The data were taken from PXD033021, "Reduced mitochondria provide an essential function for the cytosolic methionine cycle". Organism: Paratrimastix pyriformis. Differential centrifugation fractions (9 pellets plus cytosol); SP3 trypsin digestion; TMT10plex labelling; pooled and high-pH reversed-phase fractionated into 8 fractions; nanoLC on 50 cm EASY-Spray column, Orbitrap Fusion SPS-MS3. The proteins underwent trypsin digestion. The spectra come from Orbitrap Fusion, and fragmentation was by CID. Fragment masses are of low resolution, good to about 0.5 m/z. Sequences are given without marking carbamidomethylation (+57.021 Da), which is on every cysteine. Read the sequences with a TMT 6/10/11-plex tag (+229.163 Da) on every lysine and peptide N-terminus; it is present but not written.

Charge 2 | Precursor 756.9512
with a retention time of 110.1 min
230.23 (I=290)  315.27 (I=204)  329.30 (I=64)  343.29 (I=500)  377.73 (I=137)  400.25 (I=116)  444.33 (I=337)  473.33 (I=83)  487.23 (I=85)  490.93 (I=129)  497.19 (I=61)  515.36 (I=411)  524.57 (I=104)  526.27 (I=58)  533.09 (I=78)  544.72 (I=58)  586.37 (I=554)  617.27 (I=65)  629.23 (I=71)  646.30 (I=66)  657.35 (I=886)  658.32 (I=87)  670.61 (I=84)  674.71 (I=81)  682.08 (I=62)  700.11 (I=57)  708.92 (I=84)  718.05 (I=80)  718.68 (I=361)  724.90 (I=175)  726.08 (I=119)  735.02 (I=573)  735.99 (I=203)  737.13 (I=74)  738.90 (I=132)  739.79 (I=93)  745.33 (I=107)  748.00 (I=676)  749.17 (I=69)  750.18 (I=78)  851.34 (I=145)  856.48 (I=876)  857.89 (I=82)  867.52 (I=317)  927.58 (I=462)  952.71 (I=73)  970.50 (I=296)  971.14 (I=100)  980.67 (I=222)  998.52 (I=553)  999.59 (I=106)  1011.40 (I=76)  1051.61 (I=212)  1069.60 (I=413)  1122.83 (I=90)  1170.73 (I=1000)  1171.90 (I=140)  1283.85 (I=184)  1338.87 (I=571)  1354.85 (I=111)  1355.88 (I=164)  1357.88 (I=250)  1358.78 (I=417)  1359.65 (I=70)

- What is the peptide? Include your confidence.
  LTAAAPLIAATDR, 99%

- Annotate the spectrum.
  - a1, 315.27
- b1, 343.29
- b2, 444.33
- a3, 487.23
- y10-H2O++, 490.93
- b3-H2O, 497.19
- b3, 515.36
- y11-H2O++, 526.27
- b4, 586.37
- y6-NH3, 629.23
- y6, 646.30
- b5, 657.35
- b5 iso1, 658.32
- prec-H2O++, 748.00
- y8, 856.48
- b7, 867.52
- y9, 927.58
- a8, 952.71
- b8, 980.67
- y10, 998.52
- y10 iso1, 999.59
- b9 or y11-H2O, 1051.61
- y11, 1069.60
- b10, 1122.83
- y12, 1170.73
- y12 iso1, 1171.90
- b12, 1338.87

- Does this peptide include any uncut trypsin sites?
  Count: 0.

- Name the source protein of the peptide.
  Ribosome assembly protein Noc2 (PAPYR_4195, A0ABQ8UNC4), residues 207 to 219.

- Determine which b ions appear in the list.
  b1, b2, b3, b4, b5, b7, b8, b10 and b12.